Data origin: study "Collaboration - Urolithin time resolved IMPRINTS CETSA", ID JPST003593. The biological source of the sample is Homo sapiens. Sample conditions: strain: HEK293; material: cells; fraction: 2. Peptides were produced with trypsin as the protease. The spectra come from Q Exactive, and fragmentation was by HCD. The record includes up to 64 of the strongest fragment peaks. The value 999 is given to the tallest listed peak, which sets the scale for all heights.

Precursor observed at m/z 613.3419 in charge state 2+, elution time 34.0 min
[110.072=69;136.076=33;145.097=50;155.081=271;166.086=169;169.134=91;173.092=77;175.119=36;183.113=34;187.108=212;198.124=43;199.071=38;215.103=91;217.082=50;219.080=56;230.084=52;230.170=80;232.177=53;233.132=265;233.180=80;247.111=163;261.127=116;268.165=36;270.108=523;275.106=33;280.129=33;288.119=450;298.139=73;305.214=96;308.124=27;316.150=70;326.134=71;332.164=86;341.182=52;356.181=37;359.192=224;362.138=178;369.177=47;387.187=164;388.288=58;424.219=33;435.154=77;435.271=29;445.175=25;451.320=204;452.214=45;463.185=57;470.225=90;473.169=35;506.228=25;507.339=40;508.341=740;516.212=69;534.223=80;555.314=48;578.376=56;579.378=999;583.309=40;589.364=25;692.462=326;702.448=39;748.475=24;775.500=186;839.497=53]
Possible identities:
* ATDVM[Oxidation]IAGK[TMTpro], confident
Modified residues: oxidation on M5 and a TMTpro tag on K9; Formula: C46[13C]7H93N11[15N]2O17S; Theoretical neutral mass: 1224.6709 Da; Explained intensity: 79%; Bond coverage: 7 of 8; Protein match: Adenosylhomocysteinase (AHCY, P23526); Precursor neutral mass: 1224.669 Da; Order not shown by the fragments: A1-T2
Fragment assignments: a2 (145.097), b2-H2O (155.081), b2 (173.092), int(DV-CO) (187.108), int(TD-H2O) (199.071), int(DV) (215.103), int(TD) (217.082), int(M[Oxidation]I-CO) (233.132), int(VM[Oxidation]) (247.111), int(M[Oxidation]I) (261.127), b3-H2O (270.108), b3 (288.119), int(TDV-H2O) (298.139), intact tag (305.214), int(TDV) (316.150), int(M[Oxidation]IA) (332.164), a4 (359.192), int(DVM[Oxidation]) (362.138), b4-H2O (369.177), b4 (387.187), y1 (451.320), int(TDVM[Oxidation]) (463.185), b5-CH4SO (470.225), a5 (506.228), y2 (508.341), b5-H2O (516.212), b5 (534.223), y3 (579.378), b6-CH4SO (583.309), y4 (692.462), y5-CH4SO (775.500), y5 (839.497)